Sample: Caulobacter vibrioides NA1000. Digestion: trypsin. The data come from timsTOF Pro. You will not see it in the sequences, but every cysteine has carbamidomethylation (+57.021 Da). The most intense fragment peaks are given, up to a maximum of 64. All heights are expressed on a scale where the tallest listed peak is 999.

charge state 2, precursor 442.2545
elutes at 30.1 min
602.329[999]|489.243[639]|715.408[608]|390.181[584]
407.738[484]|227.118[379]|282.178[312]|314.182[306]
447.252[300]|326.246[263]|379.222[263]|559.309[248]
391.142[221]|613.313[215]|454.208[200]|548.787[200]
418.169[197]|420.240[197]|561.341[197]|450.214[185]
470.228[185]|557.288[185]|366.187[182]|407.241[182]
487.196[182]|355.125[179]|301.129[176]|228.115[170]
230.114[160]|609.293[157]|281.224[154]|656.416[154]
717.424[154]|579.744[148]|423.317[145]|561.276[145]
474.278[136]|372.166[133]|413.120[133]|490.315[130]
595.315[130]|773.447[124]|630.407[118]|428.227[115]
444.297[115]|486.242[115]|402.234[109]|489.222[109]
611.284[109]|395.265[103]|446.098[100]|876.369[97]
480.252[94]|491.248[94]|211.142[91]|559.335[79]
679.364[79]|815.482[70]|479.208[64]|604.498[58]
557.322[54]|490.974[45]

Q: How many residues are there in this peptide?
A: Peptide length = 8 residues.

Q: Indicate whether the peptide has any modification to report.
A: Nope.

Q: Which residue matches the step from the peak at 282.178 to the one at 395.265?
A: The match is leucine or isoleucine (L/I): gap 113.087, residue mass 113.084.

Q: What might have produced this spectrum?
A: APLIVYAH (prob. 0.98)

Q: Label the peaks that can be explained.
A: 227.118 (y2), 390.181 (y3), 489.243 (y4), 602.329 (y5), 715.408 (y6), 282.178 (b3), 395.265 (b4), 372.166 (y3-H2O), 326.246 (int(LIV))

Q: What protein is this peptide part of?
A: Acetyl esterase (CCNA_00810, A0A0H3C6L6), residues 142 to 149.

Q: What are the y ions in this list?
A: y2, y3, y4, y5 and y6.